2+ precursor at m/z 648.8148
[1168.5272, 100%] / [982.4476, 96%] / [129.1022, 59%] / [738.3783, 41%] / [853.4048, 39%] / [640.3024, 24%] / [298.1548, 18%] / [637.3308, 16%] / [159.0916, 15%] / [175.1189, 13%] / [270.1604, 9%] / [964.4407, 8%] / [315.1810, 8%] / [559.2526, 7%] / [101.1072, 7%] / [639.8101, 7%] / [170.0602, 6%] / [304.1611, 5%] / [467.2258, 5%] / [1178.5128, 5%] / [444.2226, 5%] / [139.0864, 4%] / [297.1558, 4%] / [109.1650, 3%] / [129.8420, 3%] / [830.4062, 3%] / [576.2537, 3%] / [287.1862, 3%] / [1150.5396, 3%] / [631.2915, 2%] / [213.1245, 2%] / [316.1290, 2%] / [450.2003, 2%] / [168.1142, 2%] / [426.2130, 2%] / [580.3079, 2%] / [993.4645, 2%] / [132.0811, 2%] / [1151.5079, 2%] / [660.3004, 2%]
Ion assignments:
1168.5272 → y9
982.4476 → y8
738.3783 → y6
853.4048 → y7
640.3024 → parent-NH3^2+
298.1548 → b2-NH3
637.3308 → y5
159.0916 → imm. W
175.1189 → y1
964.4407 → y8-H2O
315.1810 → b2
559.2526 → b4
101.1072 → a1
639.8101 → parent-H2O^2+
304.1611 → y2
467.2258 → y3
444.2226 → b3
830.4062 → b7
576.2537 → y9-NH3^2+
287.1862 → a2
316.1290 → internal-WE
450.2003 → y3-NH3
426.2130 → b3-H2O
580.3079 → y4
993.4645 → b8
1151.5079 → y9-NH3
660.3004 → b5
Best candidate: KWEDTGLYER
Assignment confidence: firm, 99%
Molecular formula: C58H85N15O19
Calculated monoisotopic mass: 1295.6146 Da
Error: +0.3 ppm
Source protein: Isoleucine--tRNA ligase (ileS, B2UM84)
Measured neutral mass: 1295.615 Da

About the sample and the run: The specimen is from Akkermansia muciniphila ATCC BAA-835. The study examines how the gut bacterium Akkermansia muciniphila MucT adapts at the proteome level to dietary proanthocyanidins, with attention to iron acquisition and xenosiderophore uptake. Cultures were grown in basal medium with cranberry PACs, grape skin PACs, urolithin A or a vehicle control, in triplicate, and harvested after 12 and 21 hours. Sample details: strain: MucT (ATCC BAA-835); material: cells; medium: basal medium; treatment: vehicle control; time: 12 h. The protein sample was treated with trypsin for digestion. For these measurements the instrument was Orbitrap Exploris 480 and fragmentation was done by HCD.